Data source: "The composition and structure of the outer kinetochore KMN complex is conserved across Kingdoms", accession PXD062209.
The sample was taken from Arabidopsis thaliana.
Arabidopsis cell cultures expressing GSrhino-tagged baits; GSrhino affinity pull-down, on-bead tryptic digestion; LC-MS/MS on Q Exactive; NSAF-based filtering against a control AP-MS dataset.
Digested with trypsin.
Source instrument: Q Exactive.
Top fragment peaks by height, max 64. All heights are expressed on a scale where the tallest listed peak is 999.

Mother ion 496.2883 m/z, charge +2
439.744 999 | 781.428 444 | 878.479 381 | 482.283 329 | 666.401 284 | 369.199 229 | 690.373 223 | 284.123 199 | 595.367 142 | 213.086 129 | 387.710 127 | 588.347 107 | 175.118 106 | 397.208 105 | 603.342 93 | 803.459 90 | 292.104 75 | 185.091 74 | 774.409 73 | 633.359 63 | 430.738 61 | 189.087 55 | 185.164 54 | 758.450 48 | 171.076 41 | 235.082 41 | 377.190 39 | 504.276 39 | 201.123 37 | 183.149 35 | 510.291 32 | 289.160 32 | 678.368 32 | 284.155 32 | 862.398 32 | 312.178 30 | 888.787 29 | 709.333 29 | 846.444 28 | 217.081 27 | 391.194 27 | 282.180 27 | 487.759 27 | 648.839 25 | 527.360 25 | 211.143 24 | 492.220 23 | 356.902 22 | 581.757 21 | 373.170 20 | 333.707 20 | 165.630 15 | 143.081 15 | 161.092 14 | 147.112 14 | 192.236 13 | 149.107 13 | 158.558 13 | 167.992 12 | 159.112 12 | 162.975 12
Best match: IPDALLGHR (confidence 99%)
Modifications: none | Mass error: +1.0 ppm | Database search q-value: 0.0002 | Observed mass: 990.562 Da
What each peak is: y1 +R = 175.118; y2 +H = 312.178; y3 +G = 369.199; y4 +L = 482.283; y5 +L = 595.367; y6 +A = 666.401; y6^2 = 333.707; y7 +D = 781.428; y8 +P = 878.479; y8^2 = 439.744; b2 +IP = 211.143; b4 +DA = 397.208; b5 +L = 510.291; y8-H2O^2 = 430.738; a2 = 183.149; internal PD-CO = 185.091; internal PD = 213.086; internal PDA = 284.123